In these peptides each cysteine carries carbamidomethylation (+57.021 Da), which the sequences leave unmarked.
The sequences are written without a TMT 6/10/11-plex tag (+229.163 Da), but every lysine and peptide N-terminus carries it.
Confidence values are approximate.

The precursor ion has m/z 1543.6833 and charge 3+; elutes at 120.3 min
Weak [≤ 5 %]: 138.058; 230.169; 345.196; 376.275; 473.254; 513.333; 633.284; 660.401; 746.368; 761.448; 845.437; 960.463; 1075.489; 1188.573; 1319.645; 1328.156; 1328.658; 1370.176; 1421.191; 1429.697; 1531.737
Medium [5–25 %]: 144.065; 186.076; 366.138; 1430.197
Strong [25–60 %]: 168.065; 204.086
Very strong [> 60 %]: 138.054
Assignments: y1 = 376.275, y2 = 513.333, y3 = 660.401, y4 = 761.448, b1 = 345.196, b2 = 473.254, b3 = 633.284, b4 = 746.368, b5 = 845.437, b6 = 960.463, b7 = 1075.489, b8 = 1188.573, oxonium HexNAc fragment = 138.054, oxonium HexNAc fragment = 144.065, oxonium HexNAc-2H2O = 168.065, oxonium HexNAc-H2O = 186.076, oxonium HexNAc = 204.086, oxonium HexHexNAc = 366.138, Y0(2+) = 1328.156, Y1(2+) = 1429.697, intact tag = 230.169, Y0(2+) iso1 = 1328.658, Y1(2+) iso1 = 1430.197
Assignment: DQCIVDDITYNVNDTFHK, glycosylated (about 1972 Da of glycan, composition uncertain), taking the precursor as the M+2 isotope peak [probable, 90%]
Precursor neutral mass: 4628.028 Da

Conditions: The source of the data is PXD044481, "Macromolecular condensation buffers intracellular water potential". Taxonomy: Mus musculus. The sample: material: primary lung fibroblasts; tmt channels: control, hypoosmotic, hyperosmotic, low temperature, high temperature (duplicates) mixed in one run. Protease: trypsin. Fragmentation was carried out by HCD, with Q Exactive as the instrument.